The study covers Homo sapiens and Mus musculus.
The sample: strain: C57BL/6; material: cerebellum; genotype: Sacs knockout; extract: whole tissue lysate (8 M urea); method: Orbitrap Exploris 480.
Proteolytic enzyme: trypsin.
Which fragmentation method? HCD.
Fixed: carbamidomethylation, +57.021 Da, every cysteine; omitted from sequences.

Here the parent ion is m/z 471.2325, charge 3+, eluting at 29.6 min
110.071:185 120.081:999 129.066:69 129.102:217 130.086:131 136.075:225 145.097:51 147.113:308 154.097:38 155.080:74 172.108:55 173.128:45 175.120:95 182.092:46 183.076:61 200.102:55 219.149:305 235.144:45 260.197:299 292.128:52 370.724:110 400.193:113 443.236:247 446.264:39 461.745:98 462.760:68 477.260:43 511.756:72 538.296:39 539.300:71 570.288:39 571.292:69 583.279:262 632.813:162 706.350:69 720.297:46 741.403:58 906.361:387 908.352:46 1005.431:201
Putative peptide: FVSRSEMEADIK
Conf.: near certain, 99%
Mods: none; Molecular formula: C60H98N16O21S; Calculated mass: 1410.6813 Da; Mass error: -4.0 ppm; Backbone bonds with an ion: 6 of 11; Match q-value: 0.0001; Precursor neutral mass: 1410.676 Da
Peaks accounted for:
110.071 185 unknown
120.081 999 imm(F)
129.066 69 unknown
129.102 217 y1-H2O
130.086 131 y1-NH3
136.075 225 unknown
145.097 51 unknown
147.113 308 y1
154.097 38 unknown
155.080 74 unknown
172.108 55 unknown
173.128 45 unknown
175.120 95 unknown
182.092 46 unknown
183.076 61 unknown
200.102 55 unknown
219.149 305 a2
235.144 45 unknown
260.197 299 y2
292.128 52 unknown
370.724 110 unknown
400.193 113 unknown
443.236 247 unknown
446.264 39 y4
461.745 98 unknown
462.760 68 unknown
477.260 43 unknown
511.756 72 unknown
538.296 39 unknown
539.300 71 unknown
570.288 39 unknown
571.292 69 unknown
583.279 262 y10²⁺
632.813 162 y11²⁺
706.350 69 b6
720.297 46 unknown
741.403 58 unknown
906.361 387 unknown
908.352 46 unknown
1005.431 201 unknown